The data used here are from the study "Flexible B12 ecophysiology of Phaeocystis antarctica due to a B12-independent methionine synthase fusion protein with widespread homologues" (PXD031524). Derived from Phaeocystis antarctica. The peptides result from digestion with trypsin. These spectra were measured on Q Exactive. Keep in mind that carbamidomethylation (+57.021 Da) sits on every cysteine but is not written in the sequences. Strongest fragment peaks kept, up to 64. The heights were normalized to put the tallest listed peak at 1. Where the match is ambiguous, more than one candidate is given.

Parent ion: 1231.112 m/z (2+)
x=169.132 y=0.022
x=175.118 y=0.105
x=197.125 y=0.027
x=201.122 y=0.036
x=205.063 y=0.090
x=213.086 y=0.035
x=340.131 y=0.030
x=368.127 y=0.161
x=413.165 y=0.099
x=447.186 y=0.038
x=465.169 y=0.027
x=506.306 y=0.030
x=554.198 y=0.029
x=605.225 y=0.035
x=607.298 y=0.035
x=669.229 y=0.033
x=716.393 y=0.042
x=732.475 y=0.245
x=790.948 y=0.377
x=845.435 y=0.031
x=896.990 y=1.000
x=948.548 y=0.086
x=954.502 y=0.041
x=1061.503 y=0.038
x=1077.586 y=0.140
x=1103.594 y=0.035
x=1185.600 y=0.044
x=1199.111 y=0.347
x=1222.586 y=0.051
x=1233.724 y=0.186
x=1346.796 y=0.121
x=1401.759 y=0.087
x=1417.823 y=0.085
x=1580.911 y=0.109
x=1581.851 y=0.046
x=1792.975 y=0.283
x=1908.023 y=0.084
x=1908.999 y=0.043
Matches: {"M(+15.99)GYWDPDYAIK(+28.03)ETDILALFR": "90%"}
Molecular formula: C115H169N25O33S
Theoretical neutral mass: 2460.2035 Da
Share of listed intensity explained: 79%
Bonds covered: 13 of 19
Protein: Ribulose bisphosphate carboxylase large chain (rbcL, G9FID8)
Protein positions: 26-45
Protein's organism: Phaeocystis antarctica
Order not fixed by the main ion series: M1-G2, P6-D7, T13-D14, A17-F19
Matched peaks:
* 896.99 = y15^2
* 790.95 = y13^2
* 1792.98 = y15
* 732.48 = y6
* 1233.72 = y10
* 368.13 = b3
* 1077.59 = y9
* 1346.80 = y11
* 1580.91 = y13
* 175.12 = y1
* 205.06 = b2
* 948.55 = y8
* 1417.82 = y12
* 1908.02 = y16
* 1222.59 = parent-17^2
* 716.39 = internal PDYAIK(+28.03)
* 954.50 = y16^2
* 1061.50 = b18-18^2
* 447.19 = internal PDYA
* 213.09 = internal DP
* 669.23 = b5
* 340.13 = a3
* 506.31 = y4
* 554.20 = b4